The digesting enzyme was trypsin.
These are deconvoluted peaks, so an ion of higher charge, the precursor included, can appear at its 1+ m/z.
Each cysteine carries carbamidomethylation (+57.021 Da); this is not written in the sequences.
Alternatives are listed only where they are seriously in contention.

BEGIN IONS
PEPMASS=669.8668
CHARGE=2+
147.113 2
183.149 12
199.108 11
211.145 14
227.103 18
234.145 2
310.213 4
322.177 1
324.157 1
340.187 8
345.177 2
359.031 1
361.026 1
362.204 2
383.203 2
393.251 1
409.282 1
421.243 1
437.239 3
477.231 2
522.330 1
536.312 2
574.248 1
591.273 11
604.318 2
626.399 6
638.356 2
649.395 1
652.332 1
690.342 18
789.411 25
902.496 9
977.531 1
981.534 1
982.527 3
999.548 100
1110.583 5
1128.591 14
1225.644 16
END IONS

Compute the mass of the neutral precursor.
Subtract 1.00728 from the m/z and multiply the result by 2: 1337.719 Da.

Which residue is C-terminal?
Lysine, symbol K.

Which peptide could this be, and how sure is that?
- IPEPIVVNDQSK | 99%

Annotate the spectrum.
- y1, 147.113
- a2, 183.149
- int. PE-CO, 199.108
- b2, 211.145
- int. PE, 227.103
- y2, 234.145
- int. PIV, 310.213
- b3-H2O, 322.177
- int. PEP, 324.157
- b3, 340.187
- y3-NH3, 345.177
- y3, 362.204
- int. PIVV, 409.282
- b4, 437.239
- y4, 477.231
- int. PEPIV, 536.312
- y5-NH3, 574.248
- y5, 591.273
- y11-H2O++, 604.318
- int. PIVVND, 638.356
- b6, 649.395
- y6, 690.342
- y7, 789.411
- y8, 902.496
- b9, 977.531
- y9-H2O, 981.534
- y9-NH3, 982.527
- y9, 999.548
- y10-H2O, 1110.583
- y10, 1128.591
- y11, 1225.644